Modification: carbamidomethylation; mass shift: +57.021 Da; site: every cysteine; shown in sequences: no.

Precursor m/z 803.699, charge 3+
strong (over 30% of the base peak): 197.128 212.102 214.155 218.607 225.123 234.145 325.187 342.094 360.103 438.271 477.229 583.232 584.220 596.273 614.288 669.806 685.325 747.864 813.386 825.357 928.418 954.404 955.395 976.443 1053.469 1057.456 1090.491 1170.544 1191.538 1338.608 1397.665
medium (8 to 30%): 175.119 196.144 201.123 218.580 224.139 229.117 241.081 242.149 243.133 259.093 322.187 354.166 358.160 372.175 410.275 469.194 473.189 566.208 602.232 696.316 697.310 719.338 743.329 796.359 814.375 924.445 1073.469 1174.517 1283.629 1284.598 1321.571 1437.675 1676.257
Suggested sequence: QLEDDLEEVFTNYQAHNESK
Est. probability: 99%
Could also be: -
Mods: none | Elemental formula: C103H153N27O40 | Calculated monoisotopic mass: 2408.0768 Da | Intensity explained: 64% | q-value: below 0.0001 | Source protein: Atlastin (atl, Q9VC57) | Position in protein: 395-414 | Neutral mass: 2408.075 Da
Peaks accounted for: 614.29: y5, 954.40: b8-H2O, 1191.54: y10, 1338.61: y11, 685.33: y6, 214.16: a2, 584.22: b5-NH3, 976.44: y8, 1090.49: y9, 477.23: y4, 1053.47: b9-H2O, 234.15: y2, 342.09: int(EDD-H2O), 955.40: b8-NH3, 813.39: y7, 825.36: b7-H2O, 669.81: y11^2+, 225.12: b2-NH3, 596.27: y10^2+, 360.10: int(EDD), 583.23: b5-H2O, 259.09: int(EE), 796.36: y7-NH3, 696.32: b6-H2O, 358.16: int(LED), 243.13: int(LE), 354.17: b3-NH3, 1321.57: y11-NH3, 242.15: b2, 719.34: y12^2+, 201.12: int(DL-CO), 469.19: b4-NH3, 473.19: int(LEDD), 224.14: b2-H2O, 1437.68: y12, 1174.52: y10-NH3, 1073.47: y9-NH3, 372.18: int(LEE), 697.31: b6-NH3, 241.08: int(EE-H2O), 229.12: int(DL)
Probably co-isolated: IPNLIENAEYEFR (2+, m/z 804.41): 175.12: y1, 322.19: y2, 325.19: b3, 438.27: b4, 814.38: y6, 928.42: y7, 1057.46: y8, 1170.54: y9, 1283.63: y10, 1397.67: y11

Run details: Organism of origin: Drosophila melanogaster. Proteolysis: trypsin. Acquisition details: instrument Q Exactive HF, fragmentation HCD.